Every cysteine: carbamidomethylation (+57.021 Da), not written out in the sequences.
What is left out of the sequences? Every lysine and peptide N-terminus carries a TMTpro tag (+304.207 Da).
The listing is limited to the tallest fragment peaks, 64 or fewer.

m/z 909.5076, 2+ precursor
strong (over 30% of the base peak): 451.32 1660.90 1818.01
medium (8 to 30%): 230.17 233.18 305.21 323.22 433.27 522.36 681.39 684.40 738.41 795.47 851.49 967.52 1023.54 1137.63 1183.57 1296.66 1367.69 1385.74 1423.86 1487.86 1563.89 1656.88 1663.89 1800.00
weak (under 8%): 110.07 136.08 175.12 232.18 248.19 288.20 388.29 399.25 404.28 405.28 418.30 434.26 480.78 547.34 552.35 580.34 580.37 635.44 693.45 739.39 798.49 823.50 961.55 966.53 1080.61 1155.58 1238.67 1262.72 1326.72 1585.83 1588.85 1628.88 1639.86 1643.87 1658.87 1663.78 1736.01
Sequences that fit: {"QFTGLGN(deam)CIAK": "98%"}
Theoretical neutral mass: 1817.0003 Da
Share of listed intensity explained: 53%
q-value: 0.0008
Taxon: Python bivittatus
Observed mass: 1817.001 Da
Order not shown by the fragments: G6-N7
Peak identities: y1 = 451.32, y2 = 522.36, y3 = 635.44, y4 = 795.47, y6 = 967.52, y7 = 1080.61, y8 = 1137.63, y9 = 1238.67, y10 = 1385.74, b1 = 433.27, b2 = 580.34, b3 = 681.39, b4 = 738.41, b5 = 851.49, b7 = 1023.54, b8 = 1183.57, b9 = 1296.66, b10 = 1367.69, a1 = 405.28, a2 = 552.35, a5 = 823.50, a8 = 1155.58, parent = 1818.01, cleaved tag = 305.21

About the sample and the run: The sample was sourced from Python bivittatus. Experimental condition: material: heart ventricle tissue; mixed: pooled feeding timepoints (TMT multiplex). The digestion used trypsin. Mass spectrometer: Q Exactive HF-X. Charge deconvolution was applied to those fragments whose charge was readable.